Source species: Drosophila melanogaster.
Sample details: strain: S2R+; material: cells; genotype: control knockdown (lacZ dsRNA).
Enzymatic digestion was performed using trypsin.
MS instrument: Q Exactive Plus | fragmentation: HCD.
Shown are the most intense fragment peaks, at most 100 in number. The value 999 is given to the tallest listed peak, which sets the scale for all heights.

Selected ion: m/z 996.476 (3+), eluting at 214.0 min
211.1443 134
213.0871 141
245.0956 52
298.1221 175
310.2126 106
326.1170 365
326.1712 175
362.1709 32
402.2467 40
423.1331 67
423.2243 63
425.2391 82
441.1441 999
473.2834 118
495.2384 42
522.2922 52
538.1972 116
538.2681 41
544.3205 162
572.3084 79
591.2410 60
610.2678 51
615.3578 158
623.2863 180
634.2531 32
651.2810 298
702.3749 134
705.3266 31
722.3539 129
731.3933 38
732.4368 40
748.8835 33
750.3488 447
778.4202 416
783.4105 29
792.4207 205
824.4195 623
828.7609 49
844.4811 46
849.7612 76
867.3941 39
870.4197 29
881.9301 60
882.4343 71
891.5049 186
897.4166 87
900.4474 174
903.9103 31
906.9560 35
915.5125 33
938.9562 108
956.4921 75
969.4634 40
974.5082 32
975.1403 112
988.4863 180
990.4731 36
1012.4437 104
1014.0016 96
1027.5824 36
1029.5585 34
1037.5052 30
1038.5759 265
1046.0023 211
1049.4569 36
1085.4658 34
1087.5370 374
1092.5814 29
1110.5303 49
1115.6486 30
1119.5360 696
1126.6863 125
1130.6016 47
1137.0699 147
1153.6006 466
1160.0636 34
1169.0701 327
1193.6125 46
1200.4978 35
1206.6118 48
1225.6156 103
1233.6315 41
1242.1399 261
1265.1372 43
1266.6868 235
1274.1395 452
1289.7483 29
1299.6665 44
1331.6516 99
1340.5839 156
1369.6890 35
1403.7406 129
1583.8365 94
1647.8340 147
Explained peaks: 211.1443 [PL internal] | 213.0871 [PD internal] | 245.0956 [PM[Oxidation] internal] | 298.1221 [a2] | 310.2126 [PLV internal] | 326.1170 [b2] | 326.1712 [DPL internal] | 362.1709 [VFD internal] | 402.2467 [y3] | 423.1331 [b3-H2O] | 423.2243 [PDPL internal] | 425.2391 [DPLV internal] | 441.1441 [b3] | 473.2834 [y4] | 495.2384 [PM[Oxidation]HL internal] | 522.2922 [PDPLV internal] | 538.1972 [b4] | 544.3205 [y5] | 572.3084 [PLVFD internal] | 610.2678 [PM[Oxidation]HLD internal] | 615.3578 [y6] | 623.2863 [a5] | 651.2810 [b5] | 702.3749 [y12++] | 722.3539 [a6] | 750.3488 [b6] | 778.4202 [y7] | 792.4207 [y14-CH4SO++] | 824.4195 [y14++] | 849.7612 [y22+++] | 881.9301 [y15++] | 882.4343 [y15++ iso1] | 891.5049 [y8] | 897.4166 [b7] | 906.9560 [y16-CH4SO++] | 938.9562 [y16++] | 956.4921 [y17-CH4SO++] | 975.1403 [parent-CH4SO+++] | 988.4863 [y17++] | 990.4731 [parent-H2O+++] | 1012.4437 [b8] | 1014.0016 [y18-CH4SO++] | 1038.5759 [y9] | 1046.0023 [y18++] | 1087.5370 [y19-CH4SO++] | 1110.5303 [y19-H2O++] | 1119.5360 [y19++] | 1137.0699 [y20-CH4SO++] | 1153.6006 [y10] | 1160.0636 [y20-H2O++] | 1169.0701 [y20++] | 1193.6125 [y21-CH4SO++] | 1225.6156 [y21++] | 1242.1399 [y22-CH4SO++] | 1265.1372 [y22-H2O++] | 1266.6868 [y11] | 1274.1395 [y22++] | 1331.6516 [y23++] | 1340.5839 [b11] | 1403.7406 [y12] | 1583.8365 [y14-CH4SO] | 1647.8340 [y14]
Putative peptide: C[Nethylmaleimide]PDPLVFDVNDPM[Oxidation]HLDFIYAAANLR - very high
Modified residues: N-ethylmaleimide on C1 and oxidation on M13
Chemical formula: C135H199N33O40S2
Explained intensity: 89%
Cleavages seen: 20 of 24
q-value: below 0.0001
Species: Drosophila melanogaster
Precursor neutral mass: 2986.406 Da